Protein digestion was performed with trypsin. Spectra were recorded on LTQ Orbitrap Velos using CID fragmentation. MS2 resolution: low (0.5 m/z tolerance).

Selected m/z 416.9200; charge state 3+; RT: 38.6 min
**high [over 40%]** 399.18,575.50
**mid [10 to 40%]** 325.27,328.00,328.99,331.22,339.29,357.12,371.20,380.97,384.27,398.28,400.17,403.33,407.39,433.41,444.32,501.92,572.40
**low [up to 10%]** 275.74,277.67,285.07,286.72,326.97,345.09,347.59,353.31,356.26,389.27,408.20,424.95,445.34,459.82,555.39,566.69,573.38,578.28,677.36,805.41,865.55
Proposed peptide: VFHPPVAIVAKA
Assignment confidence: medium, 80%
Alternative assignments: -
Precursor neutral mass: 1247.738 Da
Marked peaks: y6++ at 286.72, b6++ at 339.29, a3 at 356.26, y4-NH3 at 371.20, b3 at 384.27, y9++ at 433.41, y10++ at 501.92, y6-NH3 at 555.39, y6 at 572.40, y6 isotope at 573.38, y11++ at 575.50, b5 at 578.28, b6 at 677.36, y9 at 865.55